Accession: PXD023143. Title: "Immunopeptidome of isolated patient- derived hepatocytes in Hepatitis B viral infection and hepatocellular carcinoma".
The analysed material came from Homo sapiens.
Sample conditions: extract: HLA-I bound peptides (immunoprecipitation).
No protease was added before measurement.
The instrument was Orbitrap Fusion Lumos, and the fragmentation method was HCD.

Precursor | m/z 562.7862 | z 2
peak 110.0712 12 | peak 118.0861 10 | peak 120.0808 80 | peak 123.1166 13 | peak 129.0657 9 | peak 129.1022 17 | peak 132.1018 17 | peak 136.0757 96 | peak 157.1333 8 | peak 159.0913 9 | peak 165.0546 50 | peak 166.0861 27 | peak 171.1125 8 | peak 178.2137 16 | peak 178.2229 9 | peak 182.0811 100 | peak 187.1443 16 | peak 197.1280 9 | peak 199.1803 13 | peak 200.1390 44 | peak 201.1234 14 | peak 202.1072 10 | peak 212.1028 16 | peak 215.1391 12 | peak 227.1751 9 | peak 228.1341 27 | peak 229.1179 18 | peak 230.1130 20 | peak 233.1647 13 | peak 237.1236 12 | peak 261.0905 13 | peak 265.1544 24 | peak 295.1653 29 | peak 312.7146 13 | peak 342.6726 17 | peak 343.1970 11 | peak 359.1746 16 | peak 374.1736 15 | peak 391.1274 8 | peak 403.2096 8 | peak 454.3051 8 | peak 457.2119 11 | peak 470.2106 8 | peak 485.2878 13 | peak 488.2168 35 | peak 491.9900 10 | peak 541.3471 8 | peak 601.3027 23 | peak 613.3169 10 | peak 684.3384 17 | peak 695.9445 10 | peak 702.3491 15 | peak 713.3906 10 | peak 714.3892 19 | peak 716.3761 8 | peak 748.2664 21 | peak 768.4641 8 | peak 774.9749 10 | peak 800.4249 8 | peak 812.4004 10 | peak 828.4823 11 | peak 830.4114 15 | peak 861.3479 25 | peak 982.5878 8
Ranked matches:
  NLMELTQIY | 99%
PTMs: none; Elemental formula: C50H81N11O16S; Calculated mass: 1123.5583 Da; Matched intensity: 39%; Species: Homo sapiens
Annotated peaks:
peak 110.0712 12 n/a | peak 118.0861 10 n/a | peak 120.0808 80 n/a | peak 123.1166 13 n/a | peak 129.0657 9 n/a | peak 129.1022 17 n/a | peak 132.1018 17 n/a | peak 136.0757 96 imm(Y) | peak 157.1333 8 n/a | peak 159.0913 9 n/a | peak 165.0546 50 n/a | peak 166.0861 27 n/a | peak 171.1125 8 n/a | peak 178.2137 16 n/a | peak 178.2229 9 n/a | peak 182.0811 100 y1 | peak 187.1443 16 n/a | peak 197.1280 9 n/a | peak 199.1803 13 n/a | peak 200.1390 44 a2 | peak 201.1234 14 n/a | peak 202.1072 10 n/a | peak 212.1028 16 n/a | peak 215.1391 12 n/a | peak 227.1751 9 n/a | peak 228.1341 27 b2 | peak 229.1179 18 n/a | peak 230.1130 20 n/a | peak 233.1647 13 n/a | peak 237.1236 12 n/a | peak 261.0905 13 n/a | peak 265.1544 24 n/a | peak 295.1653 29 y2 | peak 312.7146 13 n/a | peak 342.6726 17 n/a | peak 343.1970 11 int. LTQ | peak 359.1746 16 b3 | peak 374.1736 15 int. LME | peak 391.1274 8 n/a | peak 403.2096 8 n/a | peak 454.3051 8 n/a | peak 457.2119 11 n/a | peak 470.2106 8 b4-H2O | peak 485.2878 13 n/a | peak 488.2168 35 b4 | peak 491.9900 10 n/a | peak 541.3471 8 n/a | peak 601.3027 23 b5 | peak 613.3169 10 n/a | peak 684.3384 17 b6-H2O | peak 695.9445 10 n/a | peak 702.3491 15 b6 | peak 713.3906 10 n/a | peak 714.3892 19 n/a | peak 716.3761 8 n/a | peak 748.2664 21 n/a | peak 768.4641 8 n/a | peak 774.9749 10 n/a | peak 800.4249 8 n/a | peak 812.4004 10 b7-H2O | peak 828.4823 11 n/a | peak 830.4114 15 b7 | peak 861.3479 25 n/a | peak 982.5878 8 n/a